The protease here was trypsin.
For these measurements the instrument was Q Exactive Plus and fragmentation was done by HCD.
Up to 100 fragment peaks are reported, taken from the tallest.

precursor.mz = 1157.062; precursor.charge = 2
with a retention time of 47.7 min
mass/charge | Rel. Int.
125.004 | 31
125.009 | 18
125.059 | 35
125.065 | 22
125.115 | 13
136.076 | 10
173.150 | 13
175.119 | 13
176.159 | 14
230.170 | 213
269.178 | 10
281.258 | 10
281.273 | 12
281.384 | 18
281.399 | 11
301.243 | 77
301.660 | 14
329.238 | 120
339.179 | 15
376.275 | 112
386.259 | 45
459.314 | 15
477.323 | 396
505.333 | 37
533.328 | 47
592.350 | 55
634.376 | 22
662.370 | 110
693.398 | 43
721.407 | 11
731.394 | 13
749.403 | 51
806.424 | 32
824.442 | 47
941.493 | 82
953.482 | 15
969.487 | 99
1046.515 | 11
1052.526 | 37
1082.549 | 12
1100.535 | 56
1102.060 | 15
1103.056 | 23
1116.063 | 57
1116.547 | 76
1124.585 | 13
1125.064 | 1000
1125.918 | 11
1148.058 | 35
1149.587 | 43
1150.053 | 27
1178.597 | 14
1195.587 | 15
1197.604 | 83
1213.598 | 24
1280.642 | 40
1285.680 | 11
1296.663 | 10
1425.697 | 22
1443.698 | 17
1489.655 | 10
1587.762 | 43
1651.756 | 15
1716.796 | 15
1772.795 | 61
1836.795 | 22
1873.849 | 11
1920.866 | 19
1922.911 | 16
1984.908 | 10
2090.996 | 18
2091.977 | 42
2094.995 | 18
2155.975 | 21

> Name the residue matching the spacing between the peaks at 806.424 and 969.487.
Gap 163.063: tyrosine (Y), residue mass 163.063.

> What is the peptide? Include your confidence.
(+229.16)-VGFESGYM(+15.99)PFEMTDTK(+229.16)
Estimated confidence: very high, 98%
Runners-up: none close

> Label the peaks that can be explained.
376.28 y1 | 477.32 y2 | 592.35 y3 | 693.40 y4 | 824.44 y5 | 953.48 y6 | 1197.60 y8 | 1651.76 y12 | 329.24 b1 | 386.26 b2 | 533.33 b3 | 662.37 b4 | 749.40 b5 | 806.42 b6 | 969.49 b7 | 1836.80 b14 | 459.31 y2-H2O | 1280.64 y9-CH4SO | 1443.70 y10-CH4SO | 1587.76 y12-CH4SO | 1716.80 y13-CH4SO | 731.39 b5-H2O | 1052.53 b8-CH4SO | 1425.70 b11-CH4SO | 1772.80 b14-CH4SO | 1873.85 b15-CH4SO | 301.24 a1 | 505.33 a3 | 634.38 a4 | 721.41 a5 | 941.49 a7 | 1125.06 p-CH4SO 2+ | 1148.06 p-H2O 2+ | 136.08 imm Y | 230.17 tag ion